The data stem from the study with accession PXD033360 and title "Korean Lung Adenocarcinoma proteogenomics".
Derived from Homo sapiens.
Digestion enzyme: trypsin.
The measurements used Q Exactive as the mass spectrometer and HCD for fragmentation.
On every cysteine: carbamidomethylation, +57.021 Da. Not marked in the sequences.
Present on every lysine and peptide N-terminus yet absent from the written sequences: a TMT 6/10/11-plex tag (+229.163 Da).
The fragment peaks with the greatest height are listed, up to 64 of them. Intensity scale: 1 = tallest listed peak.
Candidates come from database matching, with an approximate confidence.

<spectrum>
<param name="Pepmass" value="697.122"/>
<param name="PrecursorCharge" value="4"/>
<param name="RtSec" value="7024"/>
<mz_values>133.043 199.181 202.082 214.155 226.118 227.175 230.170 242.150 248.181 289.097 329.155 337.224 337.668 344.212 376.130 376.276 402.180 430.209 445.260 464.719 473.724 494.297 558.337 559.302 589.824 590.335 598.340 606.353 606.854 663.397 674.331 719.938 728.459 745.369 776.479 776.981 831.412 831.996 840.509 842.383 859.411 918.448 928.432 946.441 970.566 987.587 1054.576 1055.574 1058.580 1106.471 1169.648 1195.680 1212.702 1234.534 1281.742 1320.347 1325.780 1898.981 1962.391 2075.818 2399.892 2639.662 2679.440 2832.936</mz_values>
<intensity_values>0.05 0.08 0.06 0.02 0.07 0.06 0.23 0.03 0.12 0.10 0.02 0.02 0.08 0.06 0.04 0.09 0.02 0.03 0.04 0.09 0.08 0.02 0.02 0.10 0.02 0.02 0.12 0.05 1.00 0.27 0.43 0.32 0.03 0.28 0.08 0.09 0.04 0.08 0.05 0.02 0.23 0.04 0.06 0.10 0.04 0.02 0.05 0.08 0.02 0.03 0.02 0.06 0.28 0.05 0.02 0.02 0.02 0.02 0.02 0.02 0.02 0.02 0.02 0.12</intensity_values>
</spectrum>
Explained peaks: 376.276 (y1 +K), 987.587 (y6), 494.297 (y6++), 1212.702 (y8 +PQ), 606.854 (y8++), 1325.780 (y9 +I), 663.397 (y9++), 719.938 (y10++ +I), 776.479 (y11++ +I), 840.509 (y12++ +Q), 344.212 (b1 +N), 445.260 (b2 +T), 559.302 (b3 +N), 674.331 (b4 +D), 745.369 (b5 +A), 859.411 (b6 +N), 946.441 (b7 +S), 1106.471 (b8 +C), 1234.534 (b9 +Q), 728.459 (y4-NH3), 970.566 (y6-NH3), 1195.680 (y8-NH3), 598.340 (y8-NH3++), 831.996 (y12-NH3++), 842.383 (b6-NH3), 928.432 (b7-H2O), 831.412 (a6), 918.448 (a7), 199.181 (internal-II-CO), 202.082 (internal-NS), 214.155 (internal-QI-CO), 226.118 (internal-PQ), 227.175 (internal-II), 242.150 (internal-QI), 289.097 (internal-CQ), 376.130 (internal-SCQ), 402.180 (internal-CQI), 133.043 (immonium C(cam)), 230.170 (whole tag), 776.981 (y11++ M+1)
Possible identities:
1. NTNDANSCQIIIPQNQVNRK: 99%
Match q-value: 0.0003; Order not shown by the fragments: P13-Q14, N15-R19